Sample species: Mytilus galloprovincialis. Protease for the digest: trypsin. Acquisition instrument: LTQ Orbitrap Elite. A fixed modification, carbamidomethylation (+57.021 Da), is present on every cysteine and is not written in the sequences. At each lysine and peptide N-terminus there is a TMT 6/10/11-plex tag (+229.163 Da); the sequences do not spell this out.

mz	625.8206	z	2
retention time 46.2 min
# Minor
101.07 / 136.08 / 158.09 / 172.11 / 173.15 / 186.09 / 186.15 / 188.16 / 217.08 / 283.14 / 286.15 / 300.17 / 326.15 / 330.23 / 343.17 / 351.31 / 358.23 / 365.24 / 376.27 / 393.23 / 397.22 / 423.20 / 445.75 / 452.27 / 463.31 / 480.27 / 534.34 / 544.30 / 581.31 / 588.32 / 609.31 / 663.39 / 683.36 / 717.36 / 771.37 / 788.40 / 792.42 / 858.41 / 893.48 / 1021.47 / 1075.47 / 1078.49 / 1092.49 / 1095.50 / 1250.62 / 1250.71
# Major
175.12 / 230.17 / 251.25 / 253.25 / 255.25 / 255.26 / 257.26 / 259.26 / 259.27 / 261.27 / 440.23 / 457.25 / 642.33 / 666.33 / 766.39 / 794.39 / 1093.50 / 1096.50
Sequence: YSEGQPGQR
Conf.: confident, 99%
Modified residues: only the fixed ones | Formula: C50[13C]4H84N15[15N]O18 | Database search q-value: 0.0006 | Neutral mass: 1249.627 Da | Residues whose order the peaks leave open: P6-Q8
Peak identities:
imm Q: 101.07
imm Y: 136.08
y(1)-17: 158.09
y(1): 175.12
intact tag: 230.17
internal GQP: 283.14
y(2)-17: 286.15
y(3)-17: 343.17
a(1): 365.24
b(1): 393.23
y(4)-17: 440.23
a(2): 452.27
y(4): 457.25
b(2): 480.27
a(3): 581.31
b(3): 609.31
y(6): 642.33
b(4): 666.33
a(5): 766.39
y(7): 771.37
b(5): 794.39
y(8): 858.41
Likely interfering peptide: QTEEASK [z=2] - y(1) 376.27, y(2) 463.31, y(3) 534.34, b(3) 588.32, y(4) 663.39, b(4) 717.36, b(5) 788.40, y(6) 893.48